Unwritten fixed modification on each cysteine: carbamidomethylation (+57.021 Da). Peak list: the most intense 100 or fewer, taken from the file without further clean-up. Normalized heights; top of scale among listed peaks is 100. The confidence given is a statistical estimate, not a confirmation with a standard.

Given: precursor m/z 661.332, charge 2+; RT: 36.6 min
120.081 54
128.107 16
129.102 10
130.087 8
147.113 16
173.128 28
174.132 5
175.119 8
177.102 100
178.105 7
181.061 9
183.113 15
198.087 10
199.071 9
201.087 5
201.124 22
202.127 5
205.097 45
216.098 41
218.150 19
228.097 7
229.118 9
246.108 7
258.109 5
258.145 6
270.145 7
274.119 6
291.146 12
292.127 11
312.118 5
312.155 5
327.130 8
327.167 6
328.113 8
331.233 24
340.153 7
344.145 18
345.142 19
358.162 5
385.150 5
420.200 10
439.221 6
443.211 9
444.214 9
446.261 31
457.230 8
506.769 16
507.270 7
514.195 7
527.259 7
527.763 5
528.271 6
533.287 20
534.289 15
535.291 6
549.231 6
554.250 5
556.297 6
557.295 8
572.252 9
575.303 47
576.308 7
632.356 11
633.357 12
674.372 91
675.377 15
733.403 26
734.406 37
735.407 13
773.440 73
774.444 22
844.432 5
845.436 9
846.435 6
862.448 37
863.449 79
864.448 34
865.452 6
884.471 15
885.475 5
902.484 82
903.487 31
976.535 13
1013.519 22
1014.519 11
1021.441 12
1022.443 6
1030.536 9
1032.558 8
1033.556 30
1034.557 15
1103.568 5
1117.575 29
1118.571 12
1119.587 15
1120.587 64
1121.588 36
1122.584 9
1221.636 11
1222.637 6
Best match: GFSQEVVEDLAK [99%]
Explained intensity: 56%; Observed mass: 1320.649 Da
Identified fragments: [(177.102, "a2+"), (674.372, "y6+"), (902.484, "y8+"), (773.440, "y7+"), (120.081, "Imm-F"), (575.303, "y5+"), (205.097, "b2+"), (216.098, "int SQ"), (903.487, "y8+ isotope"), (446.261, "y4+"), (1117.575, "y10+"), (331.233, "y3+"), (201.124, "y2-NH3+"), (1013.519, "y9-NH3+"), (774.444, "y7+ isotope"), (218.150, "y2+"), (345.142, "int SQE"), (344.145, "int VED"), (506.769, "y9-H2O++"), (147.113, "y1+"), (675.377, "y6+ isotope"), (884.471, "y8-H2O+"), (1118.571, "y10+ isotope"), (1014.519, "y9-NH3+ isotope"), (292.127, "b3+"), (129.102, "y1-H2O+"), (198.087, "int SQ-H2O"), (443.211, "int VVED"), (1030.536, "y9+"), (229.118, "int EV"), (457.230, "int EVVE"), (557.295, "y5-H2O+"), (130.087, "y1-NH3+"), (327.130, "int SQE-H2O"), (340.153, "int EDL-H2O"), (178.105, "a2+ isotope"), (507.270, "y9-H2O++ isotope"), (576.308, "y5+ isotope"), (274.119, "b3-H2O+"), (549.231, "b5+"), (885.475, "y8-H2O+ isotope"), (258.109, "int QE"), (202.127, "y2-NH3+ isotope"), (358.162, "int EDL")]

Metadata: Protease: trypsin. MS2 spectra: HCD, acquired on Q Exactive HF.